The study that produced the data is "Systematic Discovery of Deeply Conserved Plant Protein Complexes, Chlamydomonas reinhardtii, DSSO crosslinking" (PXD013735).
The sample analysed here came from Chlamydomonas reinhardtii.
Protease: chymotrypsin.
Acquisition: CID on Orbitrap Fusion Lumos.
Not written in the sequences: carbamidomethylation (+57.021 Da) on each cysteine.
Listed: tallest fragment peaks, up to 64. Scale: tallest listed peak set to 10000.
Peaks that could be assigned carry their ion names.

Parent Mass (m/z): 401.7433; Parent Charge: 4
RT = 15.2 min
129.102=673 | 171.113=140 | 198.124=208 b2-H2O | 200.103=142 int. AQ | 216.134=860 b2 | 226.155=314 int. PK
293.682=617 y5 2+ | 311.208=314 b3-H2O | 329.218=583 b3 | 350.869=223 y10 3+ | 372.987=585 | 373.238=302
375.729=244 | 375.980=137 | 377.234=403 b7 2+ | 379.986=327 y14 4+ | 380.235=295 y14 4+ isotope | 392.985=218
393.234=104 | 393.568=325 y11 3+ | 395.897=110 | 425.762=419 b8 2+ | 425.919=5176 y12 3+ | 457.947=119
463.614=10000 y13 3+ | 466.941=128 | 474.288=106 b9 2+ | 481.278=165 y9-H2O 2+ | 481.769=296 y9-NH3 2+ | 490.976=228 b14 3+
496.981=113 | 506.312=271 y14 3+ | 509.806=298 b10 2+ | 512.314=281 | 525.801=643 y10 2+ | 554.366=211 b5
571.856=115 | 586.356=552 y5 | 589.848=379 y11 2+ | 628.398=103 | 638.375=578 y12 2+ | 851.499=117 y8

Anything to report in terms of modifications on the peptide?
No modification to report.

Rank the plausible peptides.
SKIPKAQPPAPKKVD (confidence 0.99)